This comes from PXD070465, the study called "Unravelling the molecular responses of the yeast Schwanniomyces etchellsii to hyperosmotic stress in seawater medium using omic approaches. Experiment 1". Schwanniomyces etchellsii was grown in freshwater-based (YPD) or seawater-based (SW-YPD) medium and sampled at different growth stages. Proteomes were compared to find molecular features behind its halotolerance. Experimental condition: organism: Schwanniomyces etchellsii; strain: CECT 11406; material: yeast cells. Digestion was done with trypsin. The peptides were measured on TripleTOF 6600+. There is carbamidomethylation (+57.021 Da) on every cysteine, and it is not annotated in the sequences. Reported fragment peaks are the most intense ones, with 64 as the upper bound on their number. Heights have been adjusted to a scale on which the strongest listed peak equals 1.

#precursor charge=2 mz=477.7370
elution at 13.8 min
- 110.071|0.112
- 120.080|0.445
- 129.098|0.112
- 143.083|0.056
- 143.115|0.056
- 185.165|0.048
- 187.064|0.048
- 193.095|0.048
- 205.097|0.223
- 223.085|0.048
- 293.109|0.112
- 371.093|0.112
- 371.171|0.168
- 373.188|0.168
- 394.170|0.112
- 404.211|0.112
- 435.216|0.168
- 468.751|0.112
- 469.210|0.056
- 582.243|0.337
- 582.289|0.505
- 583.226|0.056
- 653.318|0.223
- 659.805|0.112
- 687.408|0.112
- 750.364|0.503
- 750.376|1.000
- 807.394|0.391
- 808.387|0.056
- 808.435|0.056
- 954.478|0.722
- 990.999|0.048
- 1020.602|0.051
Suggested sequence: FGPAFSSGGK (near certain)
Molecular formula: C44H63N11O13 | Calculated mass: 953.4607 Da | Precursor mass error: -1.3 ppm | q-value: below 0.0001 | Observed mass: 953.459 Da | Residues whose order the peaks leave open: S6-K10
Peak assignments:
- Imm-F, 120.080
- b(2), 205.097
- b(4), 373.188
- y(9)^2, 404.211
- y(5), 435.216
- y(6), 582.289
- y(7), 653.318
- y(8), 750.376
- y(9), 807.394